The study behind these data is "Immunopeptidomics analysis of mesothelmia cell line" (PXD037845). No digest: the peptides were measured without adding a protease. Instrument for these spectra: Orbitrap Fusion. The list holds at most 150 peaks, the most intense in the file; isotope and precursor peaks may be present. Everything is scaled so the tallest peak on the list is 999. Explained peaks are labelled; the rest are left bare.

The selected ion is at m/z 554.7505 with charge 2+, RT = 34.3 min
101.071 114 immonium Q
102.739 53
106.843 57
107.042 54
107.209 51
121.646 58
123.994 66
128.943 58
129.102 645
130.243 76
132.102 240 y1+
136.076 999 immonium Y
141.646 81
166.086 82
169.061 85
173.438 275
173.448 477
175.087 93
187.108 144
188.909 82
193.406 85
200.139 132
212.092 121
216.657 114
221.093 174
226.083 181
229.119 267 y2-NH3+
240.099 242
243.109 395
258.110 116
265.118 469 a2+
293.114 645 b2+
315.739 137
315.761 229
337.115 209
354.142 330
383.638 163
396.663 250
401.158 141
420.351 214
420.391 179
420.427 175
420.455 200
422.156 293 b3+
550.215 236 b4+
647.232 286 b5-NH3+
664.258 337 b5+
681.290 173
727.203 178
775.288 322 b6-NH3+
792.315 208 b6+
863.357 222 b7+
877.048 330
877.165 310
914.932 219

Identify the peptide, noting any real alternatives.
YEEQNQANI
Certainty: confident, 99%

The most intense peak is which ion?
The identity of the m/z 136.076 peak is immonium Y: the immonium ion of tyrosine.

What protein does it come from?
Sodium channel protein type 9 subunit alpha (SCN9A, Q15858), residues 405 to 413.